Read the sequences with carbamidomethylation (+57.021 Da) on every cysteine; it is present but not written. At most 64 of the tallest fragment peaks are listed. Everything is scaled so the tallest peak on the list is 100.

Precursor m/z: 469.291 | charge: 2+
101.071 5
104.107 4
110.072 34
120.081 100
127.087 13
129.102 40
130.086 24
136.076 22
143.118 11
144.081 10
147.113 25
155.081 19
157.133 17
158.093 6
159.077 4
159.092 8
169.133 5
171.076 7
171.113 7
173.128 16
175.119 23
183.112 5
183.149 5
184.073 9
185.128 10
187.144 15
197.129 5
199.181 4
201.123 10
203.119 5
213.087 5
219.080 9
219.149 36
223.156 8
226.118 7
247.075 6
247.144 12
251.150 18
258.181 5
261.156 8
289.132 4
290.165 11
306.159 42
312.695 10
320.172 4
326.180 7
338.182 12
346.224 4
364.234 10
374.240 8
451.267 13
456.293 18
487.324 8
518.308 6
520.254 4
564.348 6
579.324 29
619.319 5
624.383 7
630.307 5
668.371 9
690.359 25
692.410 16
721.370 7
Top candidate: LSLHLLNK
Probability correct: 90%
Also possible: none
PTMs: none
Intensity explained: 28%
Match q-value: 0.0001
Protein match: Mitochondrial mRNA processing protein PET127 (NCU01304, Q7RVW2)
Observed mass: 936.567 Da
Residues whose order the peaks leave open: L1-S2
Ions assigned: 129.102 = y_1-H2O, 110.072 = Imm-H, 147.113 = y_1, 130.086 = y_1-NH3, 173.128 = a_2, 451.267 = b_4, 338.182 = int. SLH, 312.695 = y_5++, 201.123 = b_2, 364.234 = int. LHL, 261.156 = y_2, 374.240 = y_3, 487.324 = y_4, 624.383 = y_5, 564.348 = b_5, 183.112 = b_2-H2O, 320.172 = int. SLH-H2O

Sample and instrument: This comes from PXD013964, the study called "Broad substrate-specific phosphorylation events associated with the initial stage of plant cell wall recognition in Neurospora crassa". Source species: Neurospora crassa. The sample: strain: FGSC 2489; genotype: wild type; medium: Vogel's salts, pre-grown on 2% sucrose; treatment: glucomannodextrins; dose: 2 mM; time: 2 minute. Proteins were subjected to digestion with trypsin. Mass spectrometer: Q Exactive.